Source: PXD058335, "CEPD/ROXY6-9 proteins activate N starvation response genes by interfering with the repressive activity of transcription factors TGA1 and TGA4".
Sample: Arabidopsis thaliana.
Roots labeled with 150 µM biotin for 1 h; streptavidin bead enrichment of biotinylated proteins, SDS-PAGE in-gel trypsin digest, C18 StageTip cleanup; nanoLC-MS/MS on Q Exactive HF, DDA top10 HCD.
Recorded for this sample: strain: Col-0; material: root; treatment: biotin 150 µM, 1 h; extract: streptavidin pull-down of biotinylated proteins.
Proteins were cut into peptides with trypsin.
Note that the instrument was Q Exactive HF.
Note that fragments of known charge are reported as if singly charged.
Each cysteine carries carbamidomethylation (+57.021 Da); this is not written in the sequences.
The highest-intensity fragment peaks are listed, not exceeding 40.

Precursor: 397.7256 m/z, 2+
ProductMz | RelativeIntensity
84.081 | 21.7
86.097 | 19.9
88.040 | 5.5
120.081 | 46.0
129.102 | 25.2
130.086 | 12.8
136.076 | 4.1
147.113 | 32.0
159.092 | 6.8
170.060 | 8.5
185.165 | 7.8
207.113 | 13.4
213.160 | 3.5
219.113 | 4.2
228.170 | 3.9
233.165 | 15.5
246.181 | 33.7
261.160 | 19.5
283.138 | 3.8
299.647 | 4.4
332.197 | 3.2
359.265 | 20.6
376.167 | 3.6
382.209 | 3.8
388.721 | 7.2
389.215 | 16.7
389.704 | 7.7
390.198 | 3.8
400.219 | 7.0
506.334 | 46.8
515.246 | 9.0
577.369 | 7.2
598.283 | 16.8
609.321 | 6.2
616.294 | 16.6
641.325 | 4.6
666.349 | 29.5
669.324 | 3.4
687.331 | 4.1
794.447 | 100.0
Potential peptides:
1. KGDSFIK	good
Chemical formula: C36H59N9O11 | Bond coverage: 3 of 6 | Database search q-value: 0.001 | Peptide ends: one end was not made by the enzyme | Stretches of unproven order: D3-I6
Interpreted peaks: y_1 147.113; y_5 609.321; y_6 666.349; y_1-H2O 129.102; y_1-NH3 130.086; b_3-H2O 283.138; prec-H2O^2+ 388.721; prec-NH3^2+ 389.215; imm. K-NH3 84.081; imm. L/I 86.097; imm. D 88.040; imm. F 120.081